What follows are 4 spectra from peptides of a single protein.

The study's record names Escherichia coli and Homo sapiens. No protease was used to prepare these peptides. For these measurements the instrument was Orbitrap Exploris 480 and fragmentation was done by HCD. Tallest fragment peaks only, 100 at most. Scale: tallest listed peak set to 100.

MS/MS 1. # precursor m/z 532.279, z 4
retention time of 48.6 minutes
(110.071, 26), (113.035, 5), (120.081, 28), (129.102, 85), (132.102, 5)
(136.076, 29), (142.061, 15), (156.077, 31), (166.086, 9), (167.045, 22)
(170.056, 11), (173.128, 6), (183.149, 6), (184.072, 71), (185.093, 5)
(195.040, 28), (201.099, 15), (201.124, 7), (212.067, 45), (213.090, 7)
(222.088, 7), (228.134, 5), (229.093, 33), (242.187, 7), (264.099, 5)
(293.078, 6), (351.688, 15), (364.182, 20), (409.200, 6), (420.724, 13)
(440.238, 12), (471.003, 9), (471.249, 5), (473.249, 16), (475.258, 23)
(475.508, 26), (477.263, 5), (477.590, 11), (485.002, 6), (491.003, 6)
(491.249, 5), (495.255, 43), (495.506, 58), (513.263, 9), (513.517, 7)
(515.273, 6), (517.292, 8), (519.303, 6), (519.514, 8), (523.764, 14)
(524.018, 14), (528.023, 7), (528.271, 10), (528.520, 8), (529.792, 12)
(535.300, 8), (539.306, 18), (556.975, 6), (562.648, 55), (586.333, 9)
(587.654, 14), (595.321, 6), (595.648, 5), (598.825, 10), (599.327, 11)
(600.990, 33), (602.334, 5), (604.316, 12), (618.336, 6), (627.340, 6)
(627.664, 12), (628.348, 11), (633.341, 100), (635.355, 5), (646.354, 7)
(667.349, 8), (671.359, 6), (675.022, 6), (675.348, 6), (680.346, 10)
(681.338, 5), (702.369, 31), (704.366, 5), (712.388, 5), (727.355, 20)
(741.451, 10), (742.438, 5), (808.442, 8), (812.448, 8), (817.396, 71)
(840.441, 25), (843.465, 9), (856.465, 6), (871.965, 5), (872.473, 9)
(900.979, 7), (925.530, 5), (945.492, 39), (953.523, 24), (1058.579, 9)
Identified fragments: 110.071 (immonium H), 136.076 (immonium Y), 156.077 (y1+), 201.099 (a2+), 212.067 (b2-NH3+), 228.134 (int VQ), 229.093 (b2+), 242.187 (int LK), 351.688 (y5++), 409.200 (y6++), 440.238 (y3+), 473.249 (y7++), 475.258 (y15++++), 475.508 (y15++++ iso1), 515.273 (int MRVQ), 528.023 (p-NH3++++), 528.271 (p-NH3++++ iso1), 528.520 (p-NH3++++ iso2), 529.792 (y8++), 539.306 (y4+), 562.648 (y13+++), 586.333 (y9++), 600.990 (y14+++), 633.341 (y15+++), 646.354 (b11-H2O++), 671.359 (y16+++), 702.369 (y5+), 727.355 (int PDMRVQ), 817.396 (y6+), 843.465 (y13++), 900.979 (y14++), 945.492 (y7+), 1058.579 (y8+)
Best candidate: NNPDMRVQILKDYVRQH (99%)

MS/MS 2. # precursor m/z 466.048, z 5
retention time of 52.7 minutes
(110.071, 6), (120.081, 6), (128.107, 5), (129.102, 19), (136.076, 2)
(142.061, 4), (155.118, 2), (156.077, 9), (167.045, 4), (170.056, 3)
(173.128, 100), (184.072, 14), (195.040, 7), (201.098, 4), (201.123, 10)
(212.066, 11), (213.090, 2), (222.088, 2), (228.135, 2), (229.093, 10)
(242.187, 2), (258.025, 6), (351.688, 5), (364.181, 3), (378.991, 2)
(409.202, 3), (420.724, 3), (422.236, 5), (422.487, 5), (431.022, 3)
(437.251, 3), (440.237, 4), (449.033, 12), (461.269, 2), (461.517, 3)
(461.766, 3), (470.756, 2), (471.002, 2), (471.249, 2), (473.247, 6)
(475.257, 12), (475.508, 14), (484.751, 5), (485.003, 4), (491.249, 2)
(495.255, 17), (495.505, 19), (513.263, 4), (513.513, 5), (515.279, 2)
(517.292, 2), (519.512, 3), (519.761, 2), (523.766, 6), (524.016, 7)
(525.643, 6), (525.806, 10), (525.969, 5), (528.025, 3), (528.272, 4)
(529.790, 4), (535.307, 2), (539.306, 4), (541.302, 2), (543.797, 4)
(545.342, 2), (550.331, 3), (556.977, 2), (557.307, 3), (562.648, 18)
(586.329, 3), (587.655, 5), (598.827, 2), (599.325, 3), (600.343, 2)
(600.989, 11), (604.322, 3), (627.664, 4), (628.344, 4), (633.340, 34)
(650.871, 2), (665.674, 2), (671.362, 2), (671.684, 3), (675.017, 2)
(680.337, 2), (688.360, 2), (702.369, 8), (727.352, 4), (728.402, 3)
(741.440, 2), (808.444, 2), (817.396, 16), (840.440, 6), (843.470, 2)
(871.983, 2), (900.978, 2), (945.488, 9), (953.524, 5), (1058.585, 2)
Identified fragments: 110.071 (immonium H), 136.076 (immonium Y), 156.077 (y1+), 173.128 (a2+), 201.098 (int NN-CO), 201.123 (b2+), 228.135 (int IN), 229.093 (int NN), 242.187 (int LK), 351.688 (y5++), 409.202 (y6++), 440.237 (y3+), 473.247 (y7++), 515.279 (int MRVQ), 529.790 (y8++), 539.306 (y4+), 562.648 (y13+++), 586.329 (y9++), 600.989 (y14+++), 633.340 (y15+++), 671.362 (y16+++), 702.369 (y5+), 727.352 (int PDMRVQ), 817.396 (y6+), 843.470 (y13++), 900.978 (y14++), 945.488 (y7+), 1058.585 (y8+)
Best candidate: SINNPDMRVQILKDYVRQH (99%)

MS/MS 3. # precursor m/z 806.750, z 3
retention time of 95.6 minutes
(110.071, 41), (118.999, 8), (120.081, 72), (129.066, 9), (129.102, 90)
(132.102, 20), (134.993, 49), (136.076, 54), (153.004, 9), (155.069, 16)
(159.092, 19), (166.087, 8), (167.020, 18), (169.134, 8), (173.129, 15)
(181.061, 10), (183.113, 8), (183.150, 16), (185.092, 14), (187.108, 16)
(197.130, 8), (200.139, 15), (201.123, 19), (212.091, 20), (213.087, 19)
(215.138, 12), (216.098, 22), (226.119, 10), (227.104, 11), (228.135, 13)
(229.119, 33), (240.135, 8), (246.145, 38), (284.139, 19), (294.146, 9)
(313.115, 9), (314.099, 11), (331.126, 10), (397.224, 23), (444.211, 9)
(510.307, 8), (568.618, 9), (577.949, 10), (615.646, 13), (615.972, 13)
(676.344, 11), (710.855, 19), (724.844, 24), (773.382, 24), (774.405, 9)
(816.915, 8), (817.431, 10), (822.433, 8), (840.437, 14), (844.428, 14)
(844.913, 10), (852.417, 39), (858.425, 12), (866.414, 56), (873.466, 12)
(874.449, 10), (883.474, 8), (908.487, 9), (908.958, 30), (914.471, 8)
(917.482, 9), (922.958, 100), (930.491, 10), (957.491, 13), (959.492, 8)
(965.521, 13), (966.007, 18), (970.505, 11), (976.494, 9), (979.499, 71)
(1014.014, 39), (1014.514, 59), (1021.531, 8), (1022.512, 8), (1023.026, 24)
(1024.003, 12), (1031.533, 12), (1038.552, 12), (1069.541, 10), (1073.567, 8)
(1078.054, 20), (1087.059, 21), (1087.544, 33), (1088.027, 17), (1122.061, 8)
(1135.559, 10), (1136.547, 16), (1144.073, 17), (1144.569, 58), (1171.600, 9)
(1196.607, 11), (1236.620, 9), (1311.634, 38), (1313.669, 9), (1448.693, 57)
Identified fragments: 110.071 (immonium H), 132.102 (y1+), 159.092 (immonium W), 185.092 (a2+), 213.087 (b2+), 228.135 (y2-H2O+), 229.119 (y2-NH3+), 246.145 (y2+), 397.224 (int PWL), 444.211 (y4-NH3+), 510.307 (int PWLL), 724.844 (b12++), 773.382 (b13++), 866.414 (b14++), 922.958 (b15++), 970.505 (b16-H2O++), 979.499 (b16++), 1014.014 (b17-H2O++), 1014.514 (b17-H2O++ iso1), 1023.026 (b17++), 1135.559 (b19-NH3++), 1144.073 (b19++), 1196.607 (b10+), 1311.634 (b11+), 1448.693 (b12+)
Best candidate: PDTDWARLLQDHPWLLSQNL (90%)

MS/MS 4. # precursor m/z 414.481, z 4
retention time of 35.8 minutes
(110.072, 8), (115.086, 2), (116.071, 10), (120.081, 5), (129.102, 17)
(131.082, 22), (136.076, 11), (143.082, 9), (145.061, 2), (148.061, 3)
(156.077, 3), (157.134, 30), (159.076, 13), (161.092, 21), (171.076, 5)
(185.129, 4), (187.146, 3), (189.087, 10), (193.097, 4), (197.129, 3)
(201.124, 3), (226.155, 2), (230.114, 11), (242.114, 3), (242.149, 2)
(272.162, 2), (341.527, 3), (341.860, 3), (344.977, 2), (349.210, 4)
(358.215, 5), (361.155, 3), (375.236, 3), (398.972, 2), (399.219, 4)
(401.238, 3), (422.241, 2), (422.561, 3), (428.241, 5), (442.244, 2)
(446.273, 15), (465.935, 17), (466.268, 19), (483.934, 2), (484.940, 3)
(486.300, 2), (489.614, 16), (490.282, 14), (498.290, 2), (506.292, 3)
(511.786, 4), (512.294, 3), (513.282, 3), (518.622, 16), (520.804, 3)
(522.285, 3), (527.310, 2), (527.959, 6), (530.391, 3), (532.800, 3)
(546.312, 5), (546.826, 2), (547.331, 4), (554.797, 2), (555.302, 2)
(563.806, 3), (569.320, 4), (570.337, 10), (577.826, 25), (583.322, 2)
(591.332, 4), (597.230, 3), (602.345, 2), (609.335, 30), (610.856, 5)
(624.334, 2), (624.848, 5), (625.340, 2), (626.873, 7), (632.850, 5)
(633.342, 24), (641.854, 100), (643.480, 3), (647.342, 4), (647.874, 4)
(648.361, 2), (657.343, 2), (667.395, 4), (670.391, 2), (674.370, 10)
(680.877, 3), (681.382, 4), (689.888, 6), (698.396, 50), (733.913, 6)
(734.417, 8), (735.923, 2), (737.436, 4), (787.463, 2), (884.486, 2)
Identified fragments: 120.081 (immonium F), 131.082 (int SA-CO), 136.076 (immonium Y), 157.134 (int AI-CO), 159.076 (int SA), 161.092 (a2+), 171.076 (b2-H2O+), 185.129 (int AI), 189.087 (b2+), 201.124 (y2-H2O+), 242.114 (b3-H2O+), 242.149 (int IQ), 272.162 (int SAI), 375.236 (y3+), 428.241 (y10+++), 446.273 (y4+), 465.935 (y11+++), 466.268 (y11+++ iso1), 489.614 (y12+++), 512.294 (y8-NH3++), 518.622 (y13+++), 520.804 (y8++), 546.312 (int NRFK), 577.826 (y9++), 609.335 (y5+), 632.850 (y10-H2O++), 633.342 (y10-NH3++), 641.854 (y10++), 689.888 (y11-NH3++), 698.396 (y11++), 733.913 (y12++), 734.417 (y12++ iso1), 737.436 (y6+)
Best candidate: TSAIQNRFKYARVT (99%)

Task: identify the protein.
ATP-citrate synthase (ACLY, P53396, Homo sapiens).

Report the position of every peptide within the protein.
TSAIQNRFKYARVT (22-35), PDTDWARLLQDHPWLLSQNL (36-55), SINNPDMRVQILKDYVRQH (979-997), NNPDMRVQILKDYVRQH (981-997).

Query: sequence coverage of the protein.
Coverage: 53 of 1101 residues, 5%.